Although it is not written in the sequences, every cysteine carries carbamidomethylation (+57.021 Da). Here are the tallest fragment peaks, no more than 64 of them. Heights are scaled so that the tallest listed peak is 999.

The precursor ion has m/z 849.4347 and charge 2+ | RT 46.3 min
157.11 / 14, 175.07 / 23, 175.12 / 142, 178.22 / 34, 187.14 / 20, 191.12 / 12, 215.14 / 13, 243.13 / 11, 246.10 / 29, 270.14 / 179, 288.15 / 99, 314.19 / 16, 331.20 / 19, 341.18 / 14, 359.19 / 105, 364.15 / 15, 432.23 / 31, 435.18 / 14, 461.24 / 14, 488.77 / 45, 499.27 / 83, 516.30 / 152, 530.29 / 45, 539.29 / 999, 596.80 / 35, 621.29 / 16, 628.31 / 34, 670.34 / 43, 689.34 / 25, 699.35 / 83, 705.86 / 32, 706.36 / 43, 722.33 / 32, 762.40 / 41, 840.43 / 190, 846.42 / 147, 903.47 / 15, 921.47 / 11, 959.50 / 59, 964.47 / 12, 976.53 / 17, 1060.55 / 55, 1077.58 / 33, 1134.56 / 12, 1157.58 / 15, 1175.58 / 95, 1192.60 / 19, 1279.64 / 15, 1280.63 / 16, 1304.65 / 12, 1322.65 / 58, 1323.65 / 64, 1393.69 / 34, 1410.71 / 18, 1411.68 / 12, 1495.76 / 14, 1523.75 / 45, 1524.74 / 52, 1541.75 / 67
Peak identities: 175.12 is y1 +R | 516.30 is y4 +GQR | 432.23 is y7++ +FAE | 976.53 is y8 +I | 488.77 is y8++ | 1077.58 is y9 +T | 539.29 is y9++ | 1192.60 is y10 +D | 596.80 is y10++ | 670.34 is y11++ +F | 1410.71 is y12 +A | 705.86 is y12++ | 762.40 is y13++ +L | 175.07 is b2 +SS | 288.15 is b3 +L | 359.19 is b4 +A | 621.29 is b6 +FD | 722.33 is b7 +T | 1523.75 is b14 | 157.11 is y1-H2O | 314.19 is y2-NH3 | 499.27 is y4-NH3 | 628.31 is y5-NH3 | 699.35 is y6-NH3 | 846.42 is y7-NH3 | 959.50 is y8-NH3 | 1060.55 is y9-NH3 | 530.29 is y9-H2O++ | 1175.58 is y10-NH3 | 1322.65 is y11-NH3 | 1393.69 is y12-NH3 | 270.14 is b3-H2O | 341.18 is b4-H2O | 964.47 is b9-H2O | 331.20 is a4 | 1495.76 is a14 | 840.43 is prec-H2O++ | 187.14 is internal TI-CO | 215.14 is internal TI | 364.15 is internal FDT | 435.18 is internal AFDT | 461.24 is internal IFAE | 706.36 is y12++ isotope | 1323.65 is y11-NH3 isotope | 1524.74 is b14 isotope
ID: SSLAFDTIFAEGQRR, probability 99%
Modifications: none
Mass error: +0.9 ppm
Protein match: UvrABC system protein A (uvrA, A0QYW4)
Protein positions: 39-53
Measured neutral mass: 1696.855 Da

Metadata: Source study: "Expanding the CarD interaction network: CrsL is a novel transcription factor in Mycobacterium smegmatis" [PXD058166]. The sample originates from Mycolicibacterium smegmatis. Experimental condition: material: cells; genotype: CarD-FLAG; treatment: anhydrotetracycline induction; dose: 1 ng/mL anhydrotetracycline; time: exponential phase (6 h); medium: Middlebrook 7H9 with 0.2% glycerol and 0.05% Tween 80; extract: anti-FLAG immunoprecipitation eluate. The digestion used trypsin. Acquisition: HCD on Orbitrap Fusion Lumos.